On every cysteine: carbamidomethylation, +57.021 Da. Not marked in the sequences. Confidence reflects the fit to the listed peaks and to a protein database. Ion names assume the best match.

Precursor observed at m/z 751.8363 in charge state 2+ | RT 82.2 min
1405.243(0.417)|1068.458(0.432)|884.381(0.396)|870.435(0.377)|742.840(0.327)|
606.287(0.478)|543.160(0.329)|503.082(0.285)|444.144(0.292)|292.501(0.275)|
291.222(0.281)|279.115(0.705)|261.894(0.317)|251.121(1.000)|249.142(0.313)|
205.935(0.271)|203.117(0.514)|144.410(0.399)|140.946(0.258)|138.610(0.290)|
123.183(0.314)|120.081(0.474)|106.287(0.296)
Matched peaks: 606.287 = y5, 884.381 = y7, 1068.458 = y9, 279.115 = b2, 251.121 = a2, 742.840 = precursor-H2O(2+), 120.081 = immonium F
Call: FMVGPSYDGICEK
Probability: 90%
Mods: only the fixed ones | Theoretical neutral mass: 1501.6581 Da | Mass error: -0.1 ppm | Bond coverage: 4 of 12 | Precursor neutral mass: 1501.658 Da

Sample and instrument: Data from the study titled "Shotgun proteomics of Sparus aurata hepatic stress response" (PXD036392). The sample material stems from Sparus aurata. Proteolysis: trypsin. Mass spectrometer: Q Exactive.